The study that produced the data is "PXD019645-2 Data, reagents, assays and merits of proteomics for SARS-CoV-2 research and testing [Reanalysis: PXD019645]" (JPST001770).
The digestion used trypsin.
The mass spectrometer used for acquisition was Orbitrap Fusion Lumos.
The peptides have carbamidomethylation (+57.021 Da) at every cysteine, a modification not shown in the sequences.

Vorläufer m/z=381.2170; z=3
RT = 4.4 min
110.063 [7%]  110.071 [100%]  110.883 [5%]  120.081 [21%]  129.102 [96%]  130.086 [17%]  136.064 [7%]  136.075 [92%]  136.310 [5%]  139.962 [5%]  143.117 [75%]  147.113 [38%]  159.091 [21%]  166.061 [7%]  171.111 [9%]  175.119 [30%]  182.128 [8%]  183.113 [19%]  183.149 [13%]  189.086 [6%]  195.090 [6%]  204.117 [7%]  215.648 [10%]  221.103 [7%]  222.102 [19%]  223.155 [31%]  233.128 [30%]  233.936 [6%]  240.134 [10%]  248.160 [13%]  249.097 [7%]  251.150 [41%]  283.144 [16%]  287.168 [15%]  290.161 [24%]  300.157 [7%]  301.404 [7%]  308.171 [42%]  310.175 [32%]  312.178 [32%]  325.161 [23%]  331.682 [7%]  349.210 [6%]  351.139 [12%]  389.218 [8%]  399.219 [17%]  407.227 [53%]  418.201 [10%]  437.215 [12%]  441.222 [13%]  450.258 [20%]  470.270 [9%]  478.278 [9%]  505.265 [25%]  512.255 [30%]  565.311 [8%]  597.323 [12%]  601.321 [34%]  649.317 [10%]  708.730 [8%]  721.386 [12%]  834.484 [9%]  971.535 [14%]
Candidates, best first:
1. GIHLGEKPYK: very high
Modified residues: none | Elemental formula: C53H84N14O14 | Matched intensity: 56% | Observed mass: 1140.629 Da | Order taken from the database: G1-I2, E6-K7
Fragment matches:
110.071,imm. H
129.102,y1-H2O
136.075,imm. Y
143.117,a2
407.227,y3
308.171,b3
251.150,internal IH
147.113,y1
310.175,y2
223.155,internal IH-CO
290.161,b3-H2O
130.086,y1-NH3
971.535,y8
721.386,y6
437.215,internal HLGE
171.111,b2
834.484,y7
478.278,b5
389.218,y3-H2O
300.157,internal LGE
204.117,y3++